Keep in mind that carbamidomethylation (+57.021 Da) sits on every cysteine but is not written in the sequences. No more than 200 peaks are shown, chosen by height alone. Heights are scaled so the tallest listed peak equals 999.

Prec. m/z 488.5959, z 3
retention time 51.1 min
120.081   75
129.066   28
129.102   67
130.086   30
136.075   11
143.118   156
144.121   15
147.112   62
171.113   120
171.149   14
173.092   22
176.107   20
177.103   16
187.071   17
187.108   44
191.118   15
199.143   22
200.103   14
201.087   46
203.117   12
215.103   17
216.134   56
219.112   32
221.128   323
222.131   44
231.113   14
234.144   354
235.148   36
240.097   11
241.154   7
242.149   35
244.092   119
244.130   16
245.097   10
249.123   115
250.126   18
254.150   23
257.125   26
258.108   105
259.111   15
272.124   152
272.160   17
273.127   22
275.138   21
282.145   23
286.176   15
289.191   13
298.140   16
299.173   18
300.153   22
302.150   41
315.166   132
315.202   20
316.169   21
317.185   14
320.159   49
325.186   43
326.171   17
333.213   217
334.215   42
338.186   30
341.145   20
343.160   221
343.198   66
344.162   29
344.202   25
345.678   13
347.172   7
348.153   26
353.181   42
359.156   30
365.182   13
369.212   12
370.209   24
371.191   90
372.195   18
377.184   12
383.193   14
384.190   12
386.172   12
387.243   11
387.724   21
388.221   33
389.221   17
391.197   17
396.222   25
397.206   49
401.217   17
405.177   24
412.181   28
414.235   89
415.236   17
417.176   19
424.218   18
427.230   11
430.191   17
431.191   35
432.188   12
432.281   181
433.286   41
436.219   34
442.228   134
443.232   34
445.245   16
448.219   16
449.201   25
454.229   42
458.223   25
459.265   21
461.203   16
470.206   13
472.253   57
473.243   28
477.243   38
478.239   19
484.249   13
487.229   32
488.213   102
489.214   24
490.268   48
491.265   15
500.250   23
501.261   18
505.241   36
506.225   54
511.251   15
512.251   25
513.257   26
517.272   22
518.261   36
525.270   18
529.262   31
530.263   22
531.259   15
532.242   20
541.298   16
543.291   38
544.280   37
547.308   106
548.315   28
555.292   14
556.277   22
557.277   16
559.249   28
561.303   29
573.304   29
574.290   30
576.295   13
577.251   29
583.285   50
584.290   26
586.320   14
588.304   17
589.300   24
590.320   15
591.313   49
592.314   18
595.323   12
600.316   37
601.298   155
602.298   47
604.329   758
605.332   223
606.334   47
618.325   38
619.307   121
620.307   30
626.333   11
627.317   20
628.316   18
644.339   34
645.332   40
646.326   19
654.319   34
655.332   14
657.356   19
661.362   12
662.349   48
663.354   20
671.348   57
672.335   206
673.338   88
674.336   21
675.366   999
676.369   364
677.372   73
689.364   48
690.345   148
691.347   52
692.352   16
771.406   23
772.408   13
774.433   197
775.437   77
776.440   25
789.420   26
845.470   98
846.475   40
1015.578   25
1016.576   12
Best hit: TFAQ(deam)GLAVAGDVVSK
How sure: confident
Calculated mass: 1462.7668 Da | Error: -0.6 ppm | Intensity explained: 72% | Cleavages seen: 13 of 14 | Protein match: Glypican-4 (GPC4, O75487) | Protein's organism: Homo sapiens | Measured neutral mass: 1462.766 Da | Residues whose order the peaks leave open: T1-F2
What each peak is: 147.112 -> y1, 234.144 -> y2, 333.213 -> y3, 432.281 -> y4, 547.308 -> y5, 604.329 -> y6, 675.366 -> y7, 338.186 -> y7²⁺, 774.433 -> y8, 387.724 -> y8²⁺, 845.470 -> y9, 1015.578 -> y11, 249.123 -> b2, 320.159 -> b3, 449.201 -> b4, 506.225 -> b5, 619.307 -> b6, 690.345 -> b7, 129.102 -> y1-H2O, 130.086 -> y1-NH3, 216.134 -> y2-H2O, 315.202 -> y3-H2O, 586.320 -> y6-H2O, 657.356 -> y7-H2O, 414.235 -> y9-H2O²⁺, 231.113 -> b2-H2O, 302.150 -> b3-H2O, 431.191 -> b4-H2O, 601.298 -> b6-H2O, 672.335 -> b7-H2O, 771.406 -> b8-H2O, 221.128 -> a2, 591.313 -> a6, 662.349 -> a7, 129.066 -> internal AG, 143.118 -> internal GL-CO, 171.113 -> internal GL, 171.149 -> internal VV-CO, 173.092 -> internal AQ(deam)-CO, 187.071 -> internal Q(deam)G, 187.108 -> internal VS, 191.118 -> internal FA-CO, 199.143 -> internal VV, 201.087 -> internal AQ(deam), 215.103 -> internal DV, 219.112 -> internal FA, 242.149 -> internal GLA, 244.092 -> internal AGD, 258.108 -> internal AQ(deam)G, 272.124 -> internal GDV, 286.176 -> internal VVS, 299.173 -> internal AVAG, 300.153 -> internal Q(deam)GL, 343.160 -> internal VAGD, 348.153 -> internal FAQ(deam), 371.191 -> internal AQ(deam)GL, 405.177 -> internal FAQ(deam)G, 120.081 -> imm(F), 144.121 -> internal GL-CO 13C, 222.131 -> a2 13C, 235.148 -> y2 13C, 245.097 -> internal AGD 13C, 250.126 -> b2 13C, 259.111 -> internal AQ(deam)G 13C, 273.127 -> internal GDV 13C, 334.215 -> y3 13C, 344.162 -> internal VAGD 13C, 372.195 -> internal AQ(deam)GL 13C, 433.286 -> y4 13C, 548.315 -> y5 13C, 592.314 -> a6 13C, 602.298 -> b6-H2O 13C, 605.332 -> y6 13C, 606.334 -> y6 13C2, 620.307 -> b6 13C, 663.354 -> a7 13C, 673.338 -> b7-H2O 13C, 674.336 -> b7-H2O 13C2, 676.369 -> y7 13C, 677.372 -> y7 13C2, 691.347 -> b7 13C, 692.352 -> b7 13C2, 772.408 -> b8-H2O 13C, 775.437 -> y8 13C, 776.440 -> y8 13C2, 846.475 -> y9 13C, 1016.576 -> y11 13C

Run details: The sample derives from Homo sapiens. The protein sample was treated with trypsin for digestion. Tandem mass spectra were obtained by HCD.